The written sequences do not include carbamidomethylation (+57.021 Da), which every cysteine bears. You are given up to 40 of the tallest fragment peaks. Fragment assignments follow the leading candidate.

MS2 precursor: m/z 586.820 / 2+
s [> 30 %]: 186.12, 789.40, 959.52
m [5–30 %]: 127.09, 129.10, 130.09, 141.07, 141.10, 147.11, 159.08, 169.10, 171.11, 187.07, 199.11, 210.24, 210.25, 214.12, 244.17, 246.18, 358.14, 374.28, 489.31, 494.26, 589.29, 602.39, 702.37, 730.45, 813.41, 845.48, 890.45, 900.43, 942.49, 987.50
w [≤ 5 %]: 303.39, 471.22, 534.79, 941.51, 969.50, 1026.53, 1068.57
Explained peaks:
mz,ion
147.11,y1
246.18,y2
374.28,y3
489.31,y4
602.39,y5
730.45,y6
845.48,y7
959.52,y8
214.12,b2
1026.53,b9
129.10,y1-H2O
130.09,y1-NH3
941.51,y8-H2O
942.49,y8-NH3
186.12,a2
358.14,internal-NDQ
471.22,internal-NDQI
Peptide matches: {"NVNDQIDKVK": "firm, 99%"}
Calculated monoisotopic mass: 1171.6197 Da; Explained intensity: 56%; Backbone bonds with an ion: 8 of 9; Protein: MICOS complex subunit Mic60 (Mitofilin, P91928); Organism: Drosophila melanogaster; Precursor neutral mass: 1171.625 Da
Likely co-fragmented peptide: GEPTSLSEEPK/2 at m/z 587.29, with b2 187.07, y2 244.17, y5 589.29, y6 702.37, y7 789.40, y8 890.45, y9 987.50

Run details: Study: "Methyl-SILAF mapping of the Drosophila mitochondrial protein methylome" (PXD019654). The origin of the sample is Drosophila melanogaster. Proteolysis was carried out with trypsin. Method used for fragmentation: HCD.